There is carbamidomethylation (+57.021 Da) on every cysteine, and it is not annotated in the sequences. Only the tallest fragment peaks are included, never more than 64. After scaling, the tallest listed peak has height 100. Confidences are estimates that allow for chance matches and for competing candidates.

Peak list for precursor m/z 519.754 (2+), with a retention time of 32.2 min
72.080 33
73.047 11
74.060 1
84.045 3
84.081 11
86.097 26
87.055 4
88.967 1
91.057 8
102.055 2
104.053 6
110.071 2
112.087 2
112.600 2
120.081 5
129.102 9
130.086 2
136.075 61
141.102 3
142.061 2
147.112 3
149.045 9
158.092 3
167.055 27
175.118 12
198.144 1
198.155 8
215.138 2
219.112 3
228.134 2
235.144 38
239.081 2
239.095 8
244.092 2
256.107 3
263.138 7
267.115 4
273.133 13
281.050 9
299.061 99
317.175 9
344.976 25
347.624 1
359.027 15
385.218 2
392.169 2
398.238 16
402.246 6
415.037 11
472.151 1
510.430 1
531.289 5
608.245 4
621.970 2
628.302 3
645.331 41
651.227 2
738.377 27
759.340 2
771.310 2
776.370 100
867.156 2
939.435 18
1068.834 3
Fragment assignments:
776.370 y6+
136.075 immonium Y
645.331 y5+
235.144 a2+
72.080 immonium V
86.097 immonium L/I
939.435 y7+
175.118 y1+
263.138 b2+
402.246 y3+
104.053 immonium M
531.289 y4+
87.055 immonium N
158.092 y1-NH3+
628.302 y5-NH3+
84.045 immonium E-H2O
244.092 NE internal
385.218 y3-NH3+
759.340 y6-NH3+
102.055 immonium E
228.134 NI internal
112.087 immonium R-NH3
Candidate peptides:
1. VYMNENIR (99%)
PTMs: none; Formula: C44H71N13O14S; Calculated monoisotopic mass: 1037.4964 Da; Matched intensity: 50%; Bonds covered: 6 of 7; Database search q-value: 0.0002; Observed mass: 1037.493 Da

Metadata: The sample was prepared from Schistosoma mansoni. Sample details: material: esophageal fragment of adult worm; time: adult, 45 days after mouse infection. Proteins were proteolysed with trypsin. The measurements were made on Q Exactive HF.